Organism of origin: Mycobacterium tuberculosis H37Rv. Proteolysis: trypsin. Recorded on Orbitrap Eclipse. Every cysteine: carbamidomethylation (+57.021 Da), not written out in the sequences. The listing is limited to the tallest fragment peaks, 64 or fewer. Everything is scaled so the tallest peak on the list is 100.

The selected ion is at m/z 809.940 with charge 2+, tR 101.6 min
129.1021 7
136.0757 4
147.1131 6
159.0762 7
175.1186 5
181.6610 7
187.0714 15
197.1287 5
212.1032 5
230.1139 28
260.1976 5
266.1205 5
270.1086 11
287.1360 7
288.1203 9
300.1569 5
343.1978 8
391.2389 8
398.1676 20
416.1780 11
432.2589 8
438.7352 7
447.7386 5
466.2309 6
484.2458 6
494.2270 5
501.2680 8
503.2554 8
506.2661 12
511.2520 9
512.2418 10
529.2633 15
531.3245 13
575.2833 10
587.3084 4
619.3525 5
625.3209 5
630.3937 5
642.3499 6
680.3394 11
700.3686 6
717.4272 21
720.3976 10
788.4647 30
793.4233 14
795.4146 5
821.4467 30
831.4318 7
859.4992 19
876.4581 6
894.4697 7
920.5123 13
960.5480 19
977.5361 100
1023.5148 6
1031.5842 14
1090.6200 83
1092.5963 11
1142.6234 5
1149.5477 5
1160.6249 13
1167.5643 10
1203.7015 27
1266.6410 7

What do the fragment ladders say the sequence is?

The neutral mass calculated from the precursor m/z 809.940 and charge 2+ is 1617.865 Da.

Stepping through the y ions from the C-terminus, beginning from water plus a proton (19.018):
y1 147.1131: +128.0953 = K
y2 260.1976: +113.0845 = L/I
y3 391.2389: +131.0413 = M
y4 506.2661: +115.0272 = D
y5 619.3525: +113.0864 = L/I
y6 720.3976: +101.0451 = T
y7 821.4467: +101.0491 = T
y8 920.5123: +99.0656 = V
y9 977.5361: +57.0238 = G
y10 1090.6200: +113.0839 = L/I
y11 1203.7015: +113.0815 = L/I
Spacing between the final y ion and MH+: 415.17 = unidentified residues

We read the b series from the N-terminus, starting from a proton (1.007):
b? 187.0714: +186.0641 = a gap, perhaps W, or A + D, or E + G
b? 288.1203: +101.0489 = T
b? 416.1780: +128.0577 = Q
b? 529.2633: +113.0853 = L/I
b? 642.3499: +113.0866 = L/I

From these steps alone: [186.0641 Da]TQLLGVTTLDMLK. L stands for leucine or isoleucine, which have the same mass.

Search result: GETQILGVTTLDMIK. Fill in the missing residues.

The gap of 186.0641 is GE, calculated 186.064.
Whole peptide: calculated 1617.865 Da, measured 1617.865.

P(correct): 0.99
Peak identities:
mz,ion
129.1021,y1-H2O
147.1131,y1
159.0762,a2
187.0714,b2
212.1032,TQ-H2O internal
230.1139,TQ internal
260.1976,y2
270.1086,b3-H2O
288.1203,b3
343.1978,TQI internal
391.2389,y3
398.1676,b4-H2O
416.1780,b4
501.2680,a5
506.2661,y4
511.2520,b5-H2O
512.2418,b5-NH3
529.2633,b5
619.3525,y5
625.3209,b6-NH3
642.3499,b6
720.3976,y6
821.4467,y7
920.5123,y8
977.5361,y9
1090.6200,y10
1203.7015,y11